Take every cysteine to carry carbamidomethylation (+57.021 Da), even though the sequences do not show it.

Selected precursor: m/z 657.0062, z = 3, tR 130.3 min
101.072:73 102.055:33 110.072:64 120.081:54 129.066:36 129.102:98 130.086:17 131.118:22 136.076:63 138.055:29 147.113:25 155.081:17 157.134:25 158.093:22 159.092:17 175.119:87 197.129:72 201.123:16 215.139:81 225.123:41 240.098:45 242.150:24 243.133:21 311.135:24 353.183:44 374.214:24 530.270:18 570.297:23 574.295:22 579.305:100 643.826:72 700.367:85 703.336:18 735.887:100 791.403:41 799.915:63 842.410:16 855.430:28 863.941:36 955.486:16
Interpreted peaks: imm(Q) at 101.072 | a1 at 102.055 | y1-NH3 at 158.093 | y1 at 175.119 | a2 at 215.139 | b2-H2O at 225.123 | internal LQ at 242.150 | b2 at 243.133 | b3-H2O at 353.183 | y3 at 374.214 | y5 at 574.295 | y10(2+) at 579.305 | y11(2+) at 643.826 | y12(2+) at 700.367 | y6 at 703.336 | y13(2+) at 735.887 | y14-NH3(2+) at 791.403 | y14(2+) at 799.915 | y7-NH3 at 842.410 | y15-NH3(2+) at 855.430 | y15(2+) at 863.941 | y8-NH3 at 955.486
Hits: {"ELQQALEGQLREAEQAR": "99%"}
Modified residues: none; Molecular formula: C81H137N27O30; Monoisotopic mass: 1968.0025 Da; Error: -2.9 ppm; Intensity explained: 61%; Bonds covered: 10 of 16; Protein match: Differentially expressed in FDCP 6 homolog (DEF6, Q9H4E7); Position in protein: 391-407; Species: Homo sapiens; Measured neutral mass: 1967.997 Da; Residues the ladder does not order: E1-L2, G8-R11, A13-E14, Q15-A16

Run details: The sample derives from Homo sapiens. The peptides result from digestion with trypsin. Fragmentation by HCD.